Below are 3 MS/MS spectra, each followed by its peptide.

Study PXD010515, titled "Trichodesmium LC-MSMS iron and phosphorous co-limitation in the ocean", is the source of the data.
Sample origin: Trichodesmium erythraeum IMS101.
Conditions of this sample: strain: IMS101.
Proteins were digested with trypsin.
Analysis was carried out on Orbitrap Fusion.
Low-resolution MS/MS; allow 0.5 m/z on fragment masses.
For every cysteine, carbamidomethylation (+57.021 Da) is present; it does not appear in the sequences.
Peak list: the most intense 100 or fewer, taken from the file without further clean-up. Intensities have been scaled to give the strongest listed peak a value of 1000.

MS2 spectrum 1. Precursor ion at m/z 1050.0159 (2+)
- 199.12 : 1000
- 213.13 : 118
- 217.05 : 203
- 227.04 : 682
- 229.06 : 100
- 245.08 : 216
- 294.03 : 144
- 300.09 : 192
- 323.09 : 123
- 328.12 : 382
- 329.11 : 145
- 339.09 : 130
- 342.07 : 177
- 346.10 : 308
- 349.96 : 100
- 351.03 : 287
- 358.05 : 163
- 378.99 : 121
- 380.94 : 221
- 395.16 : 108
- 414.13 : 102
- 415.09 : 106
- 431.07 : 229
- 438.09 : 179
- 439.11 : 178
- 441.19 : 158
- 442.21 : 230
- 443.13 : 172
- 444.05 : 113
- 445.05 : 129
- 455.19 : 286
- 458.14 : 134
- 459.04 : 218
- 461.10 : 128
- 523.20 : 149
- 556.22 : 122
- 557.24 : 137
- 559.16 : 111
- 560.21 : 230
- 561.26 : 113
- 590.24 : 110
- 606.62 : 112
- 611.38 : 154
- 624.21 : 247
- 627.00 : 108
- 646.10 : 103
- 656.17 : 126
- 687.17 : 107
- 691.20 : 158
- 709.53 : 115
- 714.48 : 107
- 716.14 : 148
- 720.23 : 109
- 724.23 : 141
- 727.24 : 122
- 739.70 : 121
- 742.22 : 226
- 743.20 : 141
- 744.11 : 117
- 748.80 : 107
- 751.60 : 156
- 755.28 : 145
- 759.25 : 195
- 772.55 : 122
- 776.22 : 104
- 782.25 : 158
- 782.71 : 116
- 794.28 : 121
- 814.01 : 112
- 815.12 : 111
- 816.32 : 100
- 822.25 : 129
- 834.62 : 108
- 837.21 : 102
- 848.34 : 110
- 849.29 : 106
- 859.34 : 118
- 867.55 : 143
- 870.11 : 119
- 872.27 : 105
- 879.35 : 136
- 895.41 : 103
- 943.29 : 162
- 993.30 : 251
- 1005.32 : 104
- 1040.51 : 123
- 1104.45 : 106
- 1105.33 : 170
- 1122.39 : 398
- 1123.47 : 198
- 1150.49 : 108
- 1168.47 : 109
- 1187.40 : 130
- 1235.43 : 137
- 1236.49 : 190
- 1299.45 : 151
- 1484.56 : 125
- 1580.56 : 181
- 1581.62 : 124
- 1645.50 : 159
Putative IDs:
1) LILDPFTIENGMMTQTM(+15.99)K (confidence 99%)
Matched intensity: 20% | Backbone bonds with an ion: 9 of 17 | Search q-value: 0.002 | Organism: Trichodesmium erythraeum | Observed mass: 2098.017 Da
Fragment assignments: 199.12 = a2, 227.04 = b2, 294.03 = y2, 395.16 = y3, 455.19 = b4, 523.20 = y4, 624.21 = y5, 755.28 = y6, 782.25 = b7-H2O, 895.41 = b8-H2O, 943.29 = y8, 1299.45 = y11

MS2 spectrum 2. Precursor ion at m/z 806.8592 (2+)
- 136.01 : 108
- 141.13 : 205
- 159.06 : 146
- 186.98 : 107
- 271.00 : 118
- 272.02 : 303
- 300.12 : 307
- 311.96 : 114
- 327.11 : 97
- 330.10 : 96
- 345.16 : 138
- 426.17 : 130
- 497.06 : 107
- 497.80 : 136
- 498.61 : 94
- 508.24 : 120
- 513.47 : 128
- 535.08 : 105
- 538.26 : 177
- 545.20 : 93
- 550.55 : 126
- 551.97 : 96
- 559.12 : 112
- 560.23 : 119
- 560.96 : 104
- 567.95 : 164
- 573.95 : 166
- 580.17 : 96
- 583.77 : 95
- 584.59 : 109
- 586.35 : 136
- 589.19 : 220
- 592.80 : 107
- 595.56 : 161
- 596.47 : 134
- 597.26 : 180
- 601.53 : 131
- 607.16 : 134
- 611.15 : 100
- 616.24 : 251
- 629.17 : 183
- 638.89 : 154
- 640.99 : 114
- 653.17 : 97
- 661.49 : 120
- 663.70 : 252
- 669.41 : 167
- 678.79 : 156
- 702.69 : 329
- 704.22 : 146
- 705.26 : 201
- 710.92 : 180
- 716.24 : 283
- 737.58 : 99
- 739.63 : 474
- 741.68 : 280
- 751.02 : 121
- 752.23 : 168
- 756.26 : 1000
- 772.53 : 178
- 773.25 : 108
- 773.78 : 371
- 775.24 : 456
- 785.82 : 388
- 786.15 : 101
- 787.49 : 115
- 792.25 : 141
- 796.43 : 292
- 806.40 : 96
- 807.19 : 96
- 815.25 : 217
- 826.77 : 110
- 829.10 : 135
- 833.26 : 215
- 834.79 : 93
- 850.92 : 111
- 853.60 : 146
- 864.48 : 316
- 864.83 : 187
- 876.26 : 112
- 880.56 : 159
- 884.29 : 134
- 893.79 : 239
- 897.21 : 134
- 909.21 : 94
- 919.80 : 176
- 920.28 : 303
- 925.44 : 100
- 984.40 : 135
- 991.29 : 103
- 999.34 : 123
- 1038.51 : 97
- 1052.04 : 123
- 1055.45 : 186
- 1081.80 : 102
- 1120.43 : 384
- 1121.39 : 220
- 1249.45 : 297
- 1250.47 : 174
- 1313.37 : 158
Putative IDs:
1) LWEEASQCTVSM(+15.99)R (confidence 90%)
Matched intensity: 12% | Backbone bonds with an ion: 6 of 12 | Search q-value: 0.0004 | Organism: Trichodesmium erythraeum | Observed mass: 1611.704 Da
Fragment assignments: 159.06 = Imm-W, 272.02 = a2, 300.12 = b2, 508.24 = y4, 592.80 = y10++, 611.15 = b5-H2O, 629.17 = b5, 716.24 = b6, 897.21 = y7, 984.40 = y8, 1055.45 = y9, 1313.37 = y11

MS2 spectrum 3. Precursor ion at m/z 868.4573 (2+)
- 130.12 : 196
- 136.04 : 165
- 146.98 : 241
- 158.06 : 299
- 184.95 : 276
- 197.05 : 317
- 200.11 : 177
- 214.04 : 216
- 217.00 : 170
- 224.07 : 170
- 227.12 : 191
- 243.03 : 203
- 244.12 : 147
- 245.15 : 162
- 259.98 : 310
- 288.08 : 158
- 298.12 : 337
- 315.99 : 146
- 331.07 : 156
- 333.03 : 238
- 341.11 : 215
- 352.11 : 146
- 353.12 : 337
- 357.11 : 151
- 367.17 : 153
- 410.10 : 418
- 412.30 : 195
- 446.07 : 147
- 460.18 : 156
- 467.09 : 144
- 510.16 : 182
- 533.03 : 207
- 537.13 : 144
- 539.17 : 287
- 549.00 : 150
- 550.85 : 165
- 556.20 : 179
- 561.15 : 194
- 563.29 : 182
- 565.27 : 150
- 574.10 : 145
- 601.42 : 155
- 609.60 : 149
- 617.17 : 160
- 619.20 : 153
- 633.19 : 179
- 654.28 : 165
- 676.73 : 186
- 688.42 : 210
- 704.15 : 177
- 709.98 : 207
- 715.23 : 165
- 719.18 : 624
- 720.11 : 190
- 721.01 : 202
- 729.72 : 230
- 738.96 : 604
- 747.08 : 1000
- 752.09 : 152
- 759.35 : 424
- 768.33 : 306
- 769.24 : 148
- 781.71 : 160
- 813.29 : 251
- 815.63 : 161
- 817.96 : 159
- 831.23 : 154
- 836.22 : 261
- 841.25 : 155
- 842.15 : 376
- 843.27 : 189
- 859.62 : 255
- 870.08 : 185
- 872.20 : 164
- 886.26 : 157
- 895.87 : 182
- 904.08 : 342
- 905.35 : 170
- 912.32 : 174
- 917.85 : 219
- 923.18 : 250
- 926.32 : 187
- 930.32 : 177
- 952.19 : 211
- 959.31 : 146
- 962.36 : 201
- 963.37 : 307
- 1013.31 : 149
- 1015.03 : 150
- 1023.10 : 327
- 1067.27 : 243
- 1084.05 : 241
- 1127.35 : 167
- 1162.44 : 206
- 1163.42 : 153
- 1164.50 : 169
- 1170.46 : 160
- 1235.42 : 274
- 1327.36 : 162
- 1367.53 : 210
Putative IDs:
1) QLQGFSINESMQILK (confidence 90%)
Matched intensity: 20% | Backbone bonds with an ion: 6 of 14 | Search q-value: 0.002 | Organism: Trichodesmium erythraeum | Observed mass: 1734.900 Da
Fragment assignments: 146.98 = y1, 214.04 = a2, 224.07 = b2-H2O, 243.03 = y2-NH3, 259.98 = y2, 352.11 = b3-H2O, 353.12 = b3-NH3, 410.10 = b4-NH3, 556.20 = b5-H2O, 574.10 = b5, 633.19 = a6, 719.18 = y6, 720.11 = y6 13C, 859.62 = prec-H2O++, 962.36 = y8, 1162.44 = y10, 1163.42 = y10 13C, 1235.42 = b11